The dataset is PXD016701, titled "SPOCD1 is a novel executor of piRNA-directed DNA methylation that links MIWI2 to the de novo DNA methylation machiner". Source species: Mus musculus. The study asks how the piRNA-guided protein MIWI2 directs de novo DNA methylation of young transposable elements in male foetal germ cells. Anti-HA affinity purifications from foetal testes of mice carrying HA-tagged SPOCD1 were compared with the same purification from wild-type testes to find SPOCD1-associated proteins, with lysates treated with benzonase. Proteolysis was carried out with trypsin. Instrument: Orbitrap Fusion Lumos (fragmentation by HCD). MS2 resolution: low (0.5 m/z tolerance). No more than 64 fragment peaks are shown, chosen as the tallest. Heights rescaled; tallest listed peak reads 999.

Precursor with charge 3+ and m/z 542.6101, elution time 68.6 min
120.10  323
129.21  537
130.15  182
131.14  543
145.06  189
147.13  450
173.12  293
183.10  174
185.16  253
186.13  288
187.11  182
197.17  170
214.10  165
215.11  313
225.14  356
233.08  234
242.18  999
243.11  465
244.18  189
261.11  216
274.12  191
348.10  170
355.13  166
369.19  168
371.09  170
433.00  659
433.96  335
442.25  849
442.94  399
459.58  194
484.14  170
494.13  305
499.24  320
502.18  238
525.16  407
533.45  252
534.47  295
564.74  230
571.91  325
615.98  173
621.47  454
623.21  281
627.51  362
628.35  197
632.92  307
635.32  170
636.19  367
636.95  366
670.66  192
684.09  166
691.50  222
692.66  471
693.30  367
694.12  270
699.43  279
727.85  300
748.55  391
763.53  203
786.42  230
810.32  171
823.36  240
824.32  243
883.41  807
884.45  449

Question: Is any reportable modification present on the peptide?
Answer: No modifications to list.

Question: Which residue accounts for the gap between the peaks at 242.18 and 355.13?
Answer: Gap: 112.95 | Match: leucine or isoleucine (L/I) | Residue mass: 113.08

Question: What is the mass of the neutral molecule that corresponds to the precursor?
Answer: 1624.808 Da, where the mass equals 3 times (m/z − 1.00728).

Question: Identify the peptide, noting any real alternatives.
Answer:
* LQIEGSDPSFNYKK	99%

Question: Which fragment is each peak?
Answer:
m/z 120.10: F immonium
m/z 147.13: y1
m/z 214.10: a2
m/z 242.18: b2
m/z 355.13: b3
m/z 442.25: y7 2+
m/z 484.14: b4
m/z 571.91: y10 2+
m/z 636.19: y11 2+
m/z 692.66: y12 2+
m/z 699.43: y5
m/z 786.42: y6
m/z 883.41: y7
m/z 884.45: y7 13C